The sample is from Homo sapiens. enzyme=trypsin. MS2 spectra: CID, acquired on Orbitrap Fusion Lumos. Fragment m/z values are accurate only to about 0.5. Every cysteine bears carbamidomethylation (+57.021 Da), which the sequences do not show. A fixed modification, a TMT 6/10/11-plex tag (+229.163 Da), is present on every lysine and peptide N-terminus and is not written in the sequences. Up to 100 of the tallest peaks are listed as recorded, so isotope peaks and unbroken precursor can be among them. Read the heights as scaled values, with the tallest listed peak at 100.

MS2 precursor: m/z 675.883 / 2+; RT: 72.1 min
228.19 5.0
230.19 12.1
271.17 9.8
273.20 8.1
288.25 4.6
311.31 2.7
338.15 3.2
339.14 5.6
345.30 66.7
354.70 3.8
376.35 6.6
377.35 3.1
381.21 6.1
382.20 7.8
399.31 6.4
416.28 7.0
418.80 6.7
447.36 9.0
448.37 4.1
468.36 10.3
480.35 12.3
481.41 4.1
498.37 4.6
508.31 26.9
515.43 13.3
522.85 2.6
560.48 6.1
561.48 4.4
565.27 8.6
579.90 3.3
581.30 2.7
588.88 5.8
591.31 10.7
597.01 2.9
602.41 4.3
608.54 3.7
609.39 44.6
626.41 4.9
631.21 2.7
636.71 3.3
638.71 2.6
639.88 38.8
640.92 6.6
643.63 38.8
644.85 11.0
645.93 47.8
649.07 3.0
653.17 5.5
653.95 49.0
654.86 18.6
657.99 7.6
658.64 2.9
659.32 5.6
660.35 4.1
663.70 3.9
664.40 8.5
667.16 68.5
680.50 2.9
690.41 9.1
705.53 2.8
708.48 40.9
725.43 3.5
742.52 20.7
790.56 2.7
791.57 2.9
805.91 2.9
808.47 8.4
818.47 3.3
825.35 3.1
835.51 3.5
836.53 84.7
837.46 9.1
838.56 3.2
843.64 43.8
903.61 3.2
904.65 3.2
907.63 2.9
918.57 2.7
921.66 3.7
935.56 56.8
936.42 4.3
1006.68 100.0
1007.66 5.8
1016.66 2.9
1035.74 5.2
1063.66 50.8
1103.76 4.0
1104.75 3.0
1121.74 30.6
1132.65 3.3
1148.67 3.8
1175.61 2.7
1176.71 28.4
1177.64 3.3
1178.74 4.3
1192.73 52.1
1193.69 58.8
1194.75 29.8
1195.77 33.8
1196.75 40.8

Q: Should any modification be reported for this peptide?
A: None to report.

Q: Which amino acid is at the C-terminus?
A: R = arginine.

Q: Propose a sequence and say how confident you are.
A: {"DYTVQVQLR": "99%"}

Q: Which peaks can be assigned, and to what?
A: 288.25 y2; 416.28 y3; 515.43 y4; 643.63 y5; 742.52 y6; 843.64 y7; 1006.68 y8; 345.30 b1; 508.31 b2; 609.39 b3; 708.48 b4; 836.53 b5; 935.56 b6; 1063.66 b7; 1176.71 b8; 271.17 y2-NH3; 399.31 y3-NH3; 498.37 y4-NH3; 626.41 y5-NH3; 591.31 b3-H2O; 690.41 b4-H2O; 818.47 b5-H2O; 918.57 b6-NH3; 480.35 a2; 581.30 a3; 680.50 a4; 907.63 a6; 667.16 precursor-H2O++; 837.46 b5 isotope; 936.42 b6 isotope; 1007.66 y8 isotope; 1177.64 b8 isotope

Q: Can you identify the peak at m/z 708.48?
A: The ion at m/z 708.48 is b4, corresponding to the first 4 residues (DYTV), charge 1+.

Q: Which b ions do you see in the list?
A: b1, b2, b3, b4, b5, b6, b7 and b8.